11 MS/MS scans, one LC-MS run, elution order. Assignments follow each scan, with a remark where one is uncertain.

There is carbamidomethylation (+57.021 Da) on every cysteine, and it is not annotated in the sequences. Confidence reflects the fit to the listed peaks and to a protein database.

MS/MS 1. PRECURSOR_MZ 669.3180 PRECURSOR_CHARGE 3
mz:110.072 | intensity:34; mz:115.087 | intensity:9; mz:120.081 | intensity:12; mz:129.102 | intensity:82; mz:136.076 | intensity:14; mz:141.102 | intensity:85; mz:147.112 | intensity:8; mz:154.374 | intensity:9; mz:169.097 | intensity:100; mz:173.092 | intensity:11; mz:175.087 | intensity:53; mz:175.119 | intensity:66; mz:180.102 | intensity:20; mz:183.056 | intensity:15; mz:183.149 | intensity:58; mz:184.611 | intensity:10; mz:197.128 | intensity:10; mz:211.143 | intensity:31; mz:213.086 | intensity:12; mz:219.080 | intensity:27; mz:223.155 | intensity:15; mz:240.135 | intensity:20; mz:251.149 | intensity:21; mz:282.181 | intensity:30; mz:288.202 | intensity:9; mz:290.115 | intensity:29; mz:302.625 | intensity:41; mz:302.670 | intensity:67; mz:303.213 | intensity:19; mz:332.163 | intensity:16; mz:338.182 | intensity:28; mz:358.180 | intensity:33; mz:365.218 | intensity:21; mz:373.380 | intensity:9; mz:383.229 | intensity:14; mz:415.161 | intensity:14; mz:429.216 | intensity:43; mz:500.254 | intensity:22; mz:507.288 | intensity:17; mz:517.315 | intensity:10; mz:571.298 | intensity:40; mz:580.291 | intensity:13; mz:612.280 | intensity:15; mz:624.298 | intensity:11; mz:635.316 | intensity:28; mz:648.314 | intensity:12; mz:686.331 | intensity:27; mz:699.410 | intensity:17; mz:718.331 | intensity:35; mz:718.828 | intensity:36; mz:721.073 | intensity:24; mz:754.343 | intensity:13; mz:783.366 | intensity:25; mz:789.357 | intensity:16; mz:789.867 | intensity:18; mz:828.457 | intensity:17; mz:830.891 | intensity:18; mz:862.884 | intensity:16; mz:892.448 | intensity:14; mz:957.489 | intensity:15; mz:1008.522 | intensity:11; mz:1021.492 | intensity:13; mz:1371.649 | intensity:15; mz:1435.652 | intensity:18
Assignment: APLM[Oxidation]AAPDW[Dioxidation]EEKEMALR (confidence 45%) or APLM[Oxidation]AAPDWEEKEM[Dioxidation]ALR (confidence 40%)
Localization is not certain.
What each peak is, assuming the first:
175.12: y1
288.20: y2
1435.65: y11
718.33: y11(2+)
789.36: y13(2+)
862.88: y14(2+)
169.10: b2
282.18: b3
429.22: b4
500.25: b5
571.30: b6
783.37: b8
365.22: b4-CH4SO
507.29: b6-CH4SO
141.10: a2
240.14: int(AAP)
290.12: int(M[Oxidation]AA)
332.16: int(LM[Oxidation]A)
358.18: int(PLM[Oxidation])
718.83: y11(2+)+i

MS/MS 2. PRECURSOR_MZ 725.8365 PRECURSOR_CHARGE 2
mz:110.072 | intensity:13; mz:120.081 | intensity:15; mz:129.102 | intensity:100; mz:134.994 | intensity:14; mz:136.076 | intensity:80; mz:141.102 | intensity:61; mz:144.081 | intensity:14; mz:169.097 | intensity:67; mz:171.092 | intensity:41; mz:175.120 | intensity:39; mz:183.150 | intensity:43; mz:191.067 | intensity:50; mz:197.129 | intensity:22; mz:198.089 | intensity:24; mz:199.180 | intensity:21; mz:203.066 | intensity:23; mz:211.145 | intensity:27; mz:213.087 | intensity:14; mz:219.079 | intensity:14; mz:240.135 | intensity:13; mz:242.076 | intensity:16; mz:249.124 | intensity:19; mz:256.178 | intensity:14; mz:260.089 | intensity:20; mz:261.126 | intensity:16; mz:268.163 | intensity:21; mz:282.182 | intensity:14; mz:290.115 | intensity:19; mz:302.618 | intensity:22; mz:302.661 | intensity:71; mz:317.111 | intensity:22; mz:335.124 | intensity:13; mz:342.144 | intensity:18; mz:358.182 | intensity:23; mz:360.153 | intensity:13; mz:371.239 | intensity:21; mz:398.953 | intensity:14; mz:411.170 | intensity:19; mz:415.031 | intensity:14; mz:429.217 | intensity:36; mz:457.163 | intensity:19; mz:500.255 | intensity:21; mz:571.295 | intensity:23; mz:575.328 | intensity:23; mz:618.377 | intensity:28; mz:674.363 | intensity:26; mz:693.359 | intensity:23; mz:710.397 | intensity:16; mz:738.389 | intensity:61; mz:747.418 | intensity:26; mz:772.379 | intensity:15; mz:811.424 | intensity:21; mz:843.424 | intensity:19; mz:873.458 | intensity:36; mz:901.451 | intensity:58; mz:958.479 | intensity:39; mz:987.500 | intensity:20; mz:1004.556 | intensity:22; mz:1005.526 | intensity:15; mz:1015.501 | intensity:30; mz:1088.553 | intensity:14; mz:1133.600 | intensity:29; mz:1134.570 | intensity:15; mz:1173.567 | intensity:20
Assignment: VRFTAYYGGTGSDG (confidence 99%)
Modified residues: none
Precursor error: +4.1 ppm
Explained intensity: 30%
What each peak is:
191.07: y2
335.12: y4
256.18: b2
575.33: b5
738.39: b6
901.45: b7
958.48: b8
1015.50: b9
1173.57: b11
260.09: y3-H2O
317.11: y4-H2O
710.40: a6
873.46: a7
987.50: a9
120.08: F immonium
136.08: Y immonium

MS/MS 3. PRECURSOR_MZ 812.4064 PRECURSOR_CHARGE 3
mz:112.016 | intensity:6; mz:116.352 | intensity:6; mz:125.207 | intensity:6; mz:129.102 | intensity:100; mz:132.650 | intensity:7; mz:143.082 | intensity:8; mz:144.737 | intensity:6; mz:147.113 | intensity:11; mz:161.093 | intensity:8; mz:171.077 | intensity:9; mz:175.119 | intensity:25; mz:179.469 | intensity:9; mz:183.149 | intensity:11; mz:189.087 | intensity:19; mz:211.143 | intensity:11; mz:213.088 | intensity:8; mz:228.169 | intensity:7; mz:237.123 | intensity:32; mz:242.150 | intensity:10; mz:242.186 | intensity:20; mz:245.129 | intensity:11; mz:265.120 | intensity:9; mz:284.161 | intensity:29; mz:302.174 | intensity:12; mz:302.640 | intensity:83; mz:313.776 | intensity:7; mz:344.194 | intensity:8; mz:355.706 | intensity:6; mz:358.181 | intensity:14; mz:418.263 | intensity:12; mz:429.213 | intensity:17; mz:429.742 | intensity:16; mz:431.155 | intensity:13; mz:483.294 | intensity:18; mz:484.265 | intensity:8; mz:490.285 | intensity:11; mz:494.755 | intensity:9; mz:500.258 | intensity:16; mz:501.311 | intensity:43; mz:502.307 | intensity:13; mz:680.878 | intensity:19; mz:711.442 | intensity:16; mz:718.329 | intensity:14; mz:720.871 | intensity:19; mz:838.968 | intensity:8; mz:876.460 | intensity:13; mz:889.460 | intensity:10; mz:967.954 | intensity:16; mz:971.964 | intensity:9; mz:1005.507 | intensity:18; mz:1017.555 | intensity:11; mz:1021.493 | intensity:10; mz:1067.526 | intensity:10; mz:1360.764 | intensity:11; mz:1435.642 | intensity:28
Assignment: STIKAPLM[Oxidation]AAPDW[Dioxidation]EEKEMALR (confidence 85%)
Modified residues: oxidation on M8 and dioxidation on W13
Precursor error: +4.2 ppm
Explained intensity: 40%
What each peak is:
175.12: y1
490.29: y4
876.46: y7
1005.51: y8
1435.64: y11
718.33: y11(2+)
967.95: y16(2+)
1067.53: y18(2+)
189.09: b2
302.17: b3
501.31: b5
711.44: b7
429.74: b8(2+)
171.08: b2-H2O
284.16: b3-H2O
483.29: b5-H2O
242.15: b5-H2O(2+)
161.09: a2
358.18: int(PLM[Oxidation])
431.16: int(PDW[Dioxidation])
500.26: int(PLM[Oxidation]AA)

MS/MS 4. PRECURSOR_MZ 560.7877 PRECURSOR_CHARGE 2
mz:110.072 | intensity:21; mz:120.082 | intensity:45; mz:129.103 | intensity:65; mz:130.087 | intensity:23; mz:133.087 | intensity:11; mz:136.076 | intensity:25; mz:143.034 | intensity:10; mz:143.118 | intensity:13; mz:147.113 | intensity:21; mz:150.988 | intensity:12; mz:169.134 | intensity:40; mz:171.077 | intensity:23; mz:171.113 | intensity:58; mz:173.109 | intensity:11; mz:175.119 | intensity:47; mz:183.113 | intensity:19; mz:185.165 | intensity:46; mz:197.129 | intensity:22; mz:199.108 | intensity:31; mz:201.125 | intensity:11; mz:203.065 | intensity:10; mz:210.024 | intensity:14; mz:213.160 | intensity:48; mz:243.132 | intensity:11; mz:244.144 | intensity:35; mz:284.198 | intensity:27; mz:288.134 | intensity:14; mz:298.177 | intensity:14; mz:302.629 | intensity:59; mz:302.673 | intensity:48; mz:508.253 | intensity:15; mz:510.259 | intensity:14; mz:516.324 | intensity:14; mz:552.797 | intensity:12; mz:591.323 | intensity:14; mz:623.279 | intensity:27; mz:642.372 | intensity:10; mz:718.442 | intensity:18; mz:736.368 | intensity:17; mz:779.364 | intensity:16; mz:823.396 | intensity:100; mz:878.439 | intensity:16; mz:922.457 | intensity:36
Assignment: TPVSLDM[Dioxidation]LGR (confidence 85%)
Modified residues: dioxidation on M7
Precursor error: +1.3 ppm
Explained intensity: 32%
What each peak is:
175.12: y1
508.25: y4
623.28: y5
736.37: y6
823.40: y7
922.46: y8
510.26: y9(2+)
199.11: b2
298.18: b3
171.11: a2

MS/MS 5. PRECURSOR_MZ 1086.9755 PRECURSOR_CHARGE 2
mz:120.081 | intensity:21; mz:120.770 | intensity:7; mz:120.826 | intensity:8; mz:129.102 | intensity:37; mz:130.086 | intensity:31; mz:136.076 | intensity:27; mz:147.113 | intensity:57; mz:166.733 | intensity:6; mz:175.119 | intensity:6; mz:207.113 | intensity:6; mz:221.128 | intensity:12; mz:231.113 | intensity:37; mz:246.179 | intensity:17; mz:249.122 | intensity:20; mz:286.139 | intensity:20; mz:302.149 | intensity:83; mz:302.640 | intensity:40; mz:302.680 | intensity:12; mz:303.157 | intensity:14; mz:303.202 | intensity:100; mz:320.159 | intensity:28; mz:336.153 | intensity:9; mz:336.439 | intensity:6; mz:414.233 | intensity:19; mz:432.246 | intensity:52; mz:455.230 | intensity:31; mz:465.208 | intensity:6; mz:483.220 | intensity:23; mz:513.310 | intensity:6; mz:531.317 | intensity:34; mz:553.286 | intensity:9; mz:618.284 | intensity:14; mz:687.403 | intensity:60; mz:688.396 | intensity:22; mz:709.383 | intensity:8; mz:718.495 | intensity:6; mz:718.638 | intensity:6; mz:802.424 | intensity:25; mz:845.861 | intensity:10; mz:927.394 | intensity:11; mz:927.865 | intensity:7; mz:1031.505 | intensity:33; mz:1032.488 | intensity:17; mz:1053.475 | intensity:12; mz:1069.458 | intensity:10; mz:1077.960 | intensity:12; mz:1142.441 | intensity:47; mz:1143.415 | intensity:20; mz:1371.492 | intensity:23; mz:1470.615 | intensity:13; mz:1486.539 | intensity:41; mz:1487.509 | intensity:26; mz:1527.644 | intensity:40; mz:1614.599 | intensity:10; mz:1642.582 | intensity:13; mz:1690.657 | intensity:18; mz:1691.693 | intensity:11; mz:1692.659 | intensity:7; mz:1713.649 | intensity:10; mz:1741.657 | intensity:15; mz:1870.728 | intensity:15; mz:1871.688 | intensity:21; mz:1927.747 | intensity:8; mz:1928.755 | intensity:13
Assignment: FTAYYGGTGSDGGDDGVVEGVK with a sodium ion in place of a proton (+21.982 Da); the site is not settled (confidence 90%)
What each peak is:
147.11: y1
246.18: y2
303.20: y3
432.25: y4
531.32: y5
687.40: y7
802.42: y8
1031.51: y11
1470.62: y16
1527.64: y17
845.86: y18(2+)
927.39: y19(2+)
249.12: b2
320.16: b3
483.22: b4
1142.44: b11
1371.49: b14
1486.54: b15
1870.73: b19
1927.75: b20
129.10: y1-H2O
130.09: y1-NH3
414.23: y4-H2O
513.31: y5-H2O
231.11: b2-H2O
302.15: b3-H2O
465.21: b4-H2O
221.13: a2
455.23: a4
1077.96: precursor-H2O(2+)
286.14: int(VEG)
336.15: int(TAY)
120.08: F immonium
136.08: Y immonium
1928.76: b20+i

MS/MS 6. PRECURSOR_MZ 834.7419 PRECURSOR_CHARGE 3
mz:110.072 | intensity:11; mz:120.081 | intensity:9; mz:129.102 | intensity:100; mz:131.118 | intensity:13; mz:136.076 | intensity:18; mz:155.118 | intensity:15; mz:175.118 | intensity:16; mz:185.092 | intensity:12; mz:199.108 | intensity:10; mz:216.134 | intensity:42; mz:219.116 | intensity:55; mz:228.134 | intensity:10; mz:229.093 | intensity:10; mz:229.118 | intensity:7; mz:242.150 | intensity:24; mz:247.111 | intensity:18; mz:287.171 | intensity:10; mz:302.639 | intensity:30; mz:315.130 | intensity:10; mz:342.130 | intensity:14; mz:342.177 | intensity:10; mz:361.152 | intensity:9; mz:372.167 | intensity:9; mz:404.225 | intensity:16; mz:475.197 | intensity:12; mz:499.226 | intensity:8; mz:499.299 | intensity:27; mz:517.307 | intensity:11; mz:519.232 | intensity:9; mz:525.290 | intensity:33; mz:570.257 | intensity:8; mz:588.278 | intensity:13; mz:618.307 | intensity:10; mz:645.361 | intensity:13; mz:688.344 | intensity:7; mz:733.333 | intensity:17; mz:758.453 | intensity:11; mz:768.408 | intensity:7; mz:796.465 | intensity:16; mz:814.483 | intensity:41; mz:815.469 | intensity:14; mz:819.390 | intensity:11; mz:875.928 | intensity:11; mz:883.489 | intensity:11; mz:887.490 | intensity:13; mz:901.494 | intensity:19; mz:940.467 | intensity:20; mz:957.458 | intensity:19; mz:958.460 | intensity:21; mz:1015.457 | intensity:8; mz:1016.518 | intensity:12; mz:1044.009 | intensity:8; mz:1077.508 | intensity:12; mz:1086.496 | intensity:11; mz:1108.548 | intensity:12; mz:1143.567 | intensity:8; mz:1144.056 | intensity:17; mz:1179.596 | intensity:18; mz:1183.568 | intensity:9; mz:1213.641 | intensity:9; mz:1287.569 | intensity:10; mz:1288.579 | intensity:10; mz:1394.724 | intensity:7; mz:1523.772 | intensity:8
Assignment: M[Oxidation]VNNIYLNFDALHGDKDHGGVR with an M+1 precursor (confidence 99%)
Modified residues: oxidation on M1
Explained intensity: 30%
What each peak is:
175.12: y1
525.29: y5
768.41: y7
940.47: y9
1077.51: y10
819.39: y15(2+)
875.93: y16(2+)
957.46: y17(2+)
247.11: b2
361.15: b3
475.20: b4
588.28: b5
733.33: b6-H2O
219.12: a2
342.18: int(NNI)
110.07: H immonium
120.08: F immonium
136.08: Y immonium

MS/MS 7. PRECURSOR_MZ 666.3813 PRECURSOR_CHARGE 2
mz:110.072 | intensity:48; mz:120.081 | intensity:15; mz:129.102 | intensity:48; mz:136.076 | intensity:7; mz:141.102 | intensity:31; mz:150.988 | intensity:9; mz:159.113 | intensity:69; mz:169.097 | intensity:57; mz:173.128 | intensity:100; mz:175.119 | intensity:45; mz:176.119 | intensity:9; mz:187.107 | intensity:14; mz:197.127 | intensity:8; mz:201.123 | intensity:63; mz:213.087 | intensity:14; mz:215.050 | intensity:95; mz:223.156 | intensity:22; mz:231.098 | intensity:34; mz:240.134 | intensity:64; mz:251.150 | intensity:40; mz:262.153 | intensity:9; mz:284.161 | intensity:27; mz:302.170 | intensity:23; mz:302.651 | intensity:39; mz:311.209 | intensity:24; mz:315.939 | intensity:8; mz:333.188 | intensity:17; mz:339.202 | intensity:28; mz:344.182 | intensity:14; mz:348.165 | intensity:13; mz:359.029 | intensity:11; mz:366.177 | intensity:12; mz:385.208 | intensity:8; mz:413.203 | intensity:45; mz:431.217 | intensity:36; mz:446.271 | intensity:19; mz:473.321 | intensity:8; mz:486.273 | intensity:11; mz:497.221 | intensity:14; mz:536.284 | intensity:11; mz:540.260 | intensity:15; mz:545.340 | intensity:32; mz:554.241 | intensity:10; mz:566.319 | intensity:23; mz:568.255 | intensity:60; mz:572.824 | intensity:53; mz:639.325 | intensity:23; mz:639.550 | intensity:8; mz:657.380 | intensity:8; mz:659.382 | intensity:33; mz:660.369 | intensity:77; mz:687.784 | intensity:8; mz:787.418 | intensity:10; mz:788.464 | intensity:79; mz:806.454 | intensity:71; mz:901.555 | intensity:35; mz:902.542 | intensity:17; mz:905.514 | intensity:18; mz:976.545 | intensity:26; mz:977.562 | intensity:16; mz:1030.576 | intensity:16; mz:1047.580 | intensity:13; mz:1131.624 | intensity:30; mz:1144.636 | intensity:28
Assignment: SVPAAVFGELGKR with an M+1 precursor (confidence 99%)
Modified residues: none
Explained intensity: 32%
What each peak is:
175.12: y1
473.32: y4
659.38: y6
806.45: y7
905.51: y8
976.55: y9
1047.58: y10
1144.64: y11
572.82: y11(2+)
187.11: b2
284.16: b3
1030.58: y10-NH3
169.10: b2-H2O
159.11: a2
240.13: int(PAA)
339.20: int(VPAA)
486.27: int(PAAVF)
120.08: F immonium

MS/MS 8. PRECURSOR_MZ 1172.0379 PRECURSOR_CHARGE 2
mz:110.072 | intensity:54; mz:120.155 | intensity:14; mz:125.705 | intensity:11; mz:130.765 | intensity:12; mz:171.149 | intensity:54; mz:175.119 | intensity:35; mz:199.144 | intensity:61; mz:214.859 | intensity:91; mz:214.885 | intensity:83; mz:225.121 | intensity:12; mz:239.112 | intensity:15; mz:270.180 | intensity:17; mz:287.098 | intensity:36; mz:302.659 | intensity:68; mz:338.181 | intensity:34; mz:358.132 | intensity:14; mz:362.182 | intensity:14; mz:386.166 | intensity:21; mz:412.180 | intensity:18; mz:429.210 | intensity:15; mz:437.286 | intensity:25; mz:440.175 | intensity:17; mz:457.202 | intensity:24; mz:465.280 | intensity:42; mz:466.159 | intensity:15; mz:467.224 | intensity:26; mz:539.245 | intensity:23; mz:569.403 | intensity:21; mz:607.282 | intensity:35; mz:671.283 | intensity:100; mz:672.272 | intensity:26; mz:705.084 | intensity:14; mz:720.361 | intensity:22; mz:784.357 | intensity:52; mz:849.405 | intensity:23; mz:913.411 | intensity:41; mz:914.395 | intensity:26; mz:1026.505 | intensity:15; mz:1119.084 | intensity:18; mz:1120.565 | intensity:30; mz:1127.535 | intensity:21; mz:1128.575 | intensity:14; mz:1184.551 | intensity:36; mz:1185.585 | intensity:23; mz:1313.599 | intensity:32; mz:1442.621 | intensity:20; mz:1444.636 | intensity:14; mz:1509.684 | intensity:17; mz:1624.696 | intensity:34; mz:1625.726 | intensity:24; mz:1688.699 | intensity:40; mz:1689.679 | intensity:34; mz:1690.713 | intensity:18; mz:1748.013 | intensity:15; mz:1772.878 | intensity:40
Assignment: VVAN[Deamidated]GNVDMEEGTLEIGM[Oxidation]EYR (confidence 75%) or VVANGNVDMEEGTLEIGM[Oxidation]EYR with an M+1 precursor (confidence 10%) or VVANGN[Deamidated]VDMEEGTLEIGM[Oxidation]EYR (confidence 5%)
Either deamidation, or the instrument picked a heavier isotope.
What each peak is, assuming the first:
175.12: y1
338.18: y2
467.22: y3
671.28: y5
784.36: y6
913.41: y7
1026.51: y8
1127.54: y9
1184.55: y10
1313.60: y11
1442.62: y12
1688.70: y14
199.14: b2
270.18: b3
607.28: y5-CH4SO
720.36: y6-CH4SO
849.41: y7-CH4SO
1120.57: y10-CH4SO
1509.68: y13-CH4SO
539.25: b6-NH3
171.15: a2
287.10: int(N[Deamidated]GN)
358.13: int(AN[Deamidated]GN)
386.17: int(N[Deamidated]GNV)

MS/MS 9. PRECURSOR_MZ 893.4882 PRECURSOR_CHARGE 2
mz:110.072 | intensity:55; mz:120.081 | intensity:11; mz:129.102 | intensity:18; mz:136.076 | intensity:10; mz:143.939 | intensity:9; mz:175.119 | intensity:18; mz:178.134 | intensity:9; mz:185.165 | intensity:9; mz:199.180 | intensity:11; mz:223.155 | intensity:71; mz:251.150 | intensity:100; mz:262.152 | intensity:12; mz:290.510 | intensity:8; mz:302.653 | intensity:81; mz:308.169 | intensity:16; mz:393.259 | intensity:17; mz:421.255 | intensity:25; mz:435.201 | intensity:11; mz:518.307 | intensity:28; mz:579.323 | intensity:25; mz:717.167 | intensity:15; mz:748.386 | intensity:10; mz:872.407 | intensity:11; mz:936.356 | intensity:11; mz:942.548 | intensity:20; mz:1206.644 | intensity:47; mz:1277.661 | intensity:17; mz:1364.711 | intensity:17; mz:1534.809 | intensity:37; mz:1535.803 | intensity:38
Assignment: HLGLSAPVYVTEPVFR with an M+1 precursor (confidence 99%)
Modified residues: none
Explained intensity: 68%
What each peak is:
175.12: y1
518.31: y4
748.39: y6
1206.64: y10
1534.81: y14
251.15: b2
308.17: b3
421.26: b4
579.32: b6
1364.71: b13
223.16: a2
393.26: a4
110.07: H immonium
120.08: F immonium
136.08: Y immonium
1535.80: y14+i

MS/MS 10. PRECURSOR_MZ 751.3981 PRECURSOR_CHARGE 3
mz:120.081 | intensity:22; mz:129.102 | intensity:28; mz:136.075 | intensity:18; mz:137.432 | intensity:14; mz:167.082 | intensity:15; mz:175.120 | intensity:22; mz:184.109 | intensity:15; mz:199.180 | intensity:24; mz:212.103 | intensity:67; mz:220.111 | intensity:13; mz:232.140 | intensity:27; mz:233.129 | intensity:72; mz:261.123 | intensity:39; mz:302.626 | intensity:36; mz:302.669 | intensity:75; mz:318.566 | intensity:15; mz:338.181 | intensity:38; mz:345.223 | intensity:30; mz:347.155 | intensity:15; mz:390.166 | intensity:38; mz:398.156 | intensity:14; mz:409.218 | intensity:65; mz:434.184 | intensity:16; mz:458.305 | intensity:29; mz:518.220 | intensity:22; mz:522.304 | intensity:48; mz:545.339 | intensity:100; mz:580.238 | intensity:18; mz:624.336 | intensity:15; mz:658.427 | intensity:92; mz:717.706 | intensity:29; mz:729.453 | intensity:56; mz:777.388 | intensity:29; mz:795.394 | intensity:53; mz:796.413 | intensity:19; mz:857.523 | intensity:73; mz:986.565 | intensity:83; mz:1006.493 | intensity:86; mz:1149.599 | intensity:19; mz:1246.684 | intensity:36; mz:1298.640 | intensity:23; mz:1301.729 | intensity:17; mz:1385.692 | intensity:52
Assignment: SLHAIN[Deamidated]GTPNPYEQAISIIGR (confidence 90%)
Modified residues: deamidation on N6
Precursor error: +5.7 ppm
Explained intensity: 70%
What each peak is:
175.12: y1
232.14: y2
345.22: y3
458.31: y4
545.34: y5
658.43: y6
729.45: y7
857.52: y8
986.57: y9
1246.68: y11
338.18: b3
409.22: b4
522.30: b5
795.39: b8
1006.49: b10
777.39: b8-H2O
184.11: int(PN-CO)
212.10: int(PN)
233.13: int(PY-CO)
261.12: int(PY)
390.17: int(PYE)
518.22: int(PYEQ)
136.08: Y immonium

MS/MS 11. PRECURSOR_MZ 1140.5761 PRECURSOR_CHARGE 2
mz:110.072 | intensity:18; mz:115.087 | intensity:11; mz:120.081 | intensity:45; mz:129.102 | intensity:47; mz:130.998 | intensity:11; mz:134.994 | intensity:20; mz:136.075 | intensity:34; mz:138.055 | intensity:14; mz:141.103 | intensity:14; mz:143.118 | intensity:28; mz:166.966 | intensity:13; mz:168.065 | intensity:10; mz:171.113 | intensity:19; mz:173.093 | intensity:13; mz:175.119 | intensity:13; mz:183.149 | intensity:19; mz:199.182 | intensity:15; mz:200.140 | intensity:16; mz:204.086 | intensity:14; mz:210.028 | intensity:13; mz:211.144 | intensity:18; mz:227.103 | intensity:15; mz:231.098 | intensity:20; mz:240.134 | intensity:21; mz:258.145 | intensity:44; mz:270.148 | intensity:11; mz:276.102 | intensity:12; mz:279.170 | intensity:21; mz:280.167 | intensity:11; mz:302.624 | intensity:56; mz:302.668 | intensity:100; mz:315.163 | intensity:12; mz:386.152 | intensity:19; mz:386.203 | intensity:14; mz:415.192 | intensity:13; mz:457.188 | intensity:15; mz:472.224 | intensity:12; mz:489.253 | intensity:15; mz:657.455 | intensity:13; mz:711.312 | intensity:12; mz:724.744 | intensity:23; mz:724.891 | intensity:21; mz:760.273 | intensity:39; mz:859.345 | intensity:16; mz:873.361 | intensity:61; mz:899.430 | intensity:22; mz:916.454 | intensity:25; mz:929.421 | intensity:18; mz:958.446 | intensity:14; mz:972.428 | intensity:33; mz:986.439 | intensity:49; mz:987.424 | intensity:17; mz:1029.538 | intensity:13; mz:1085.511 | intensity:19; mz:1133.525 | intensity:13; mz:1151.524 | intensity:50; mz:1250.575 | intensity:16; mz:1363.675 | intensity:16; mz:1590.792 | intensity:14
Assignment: GISMGAATNILVGGGDKDDDIIF with an M+1 precursor (confidence 90%)
Modified residues: none
Explained intensity: 26%
What each peak is:
279.17: y2
1151.52: y11
1250.58: y12
1363.68: y13
1590.79: y15
171.11: b2
258.15: b3
916.45: b10
1029.54: b11
240.13: b3-H2O
899.43: b10-NH3
143.12: a2
276.10: int(SMG)
120.08: F immonium

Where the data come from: The sample analysed here came from Brachypodium distachyon. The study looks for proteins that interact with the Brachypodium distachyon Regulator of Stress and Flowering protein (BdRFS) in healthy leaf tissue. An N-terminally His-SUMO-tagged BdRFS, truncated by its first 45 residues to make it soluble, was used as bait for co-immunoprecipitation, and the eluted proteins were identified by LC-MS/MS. Conditions of this sample: material: leaf; health: healthy; extract: co-immunoprecipitation eluate, in-gel trypsin digest. Cleavage enzyme: trypsin. Mass spectrometer: Q Exactive HF. Fragmentation method: HCD.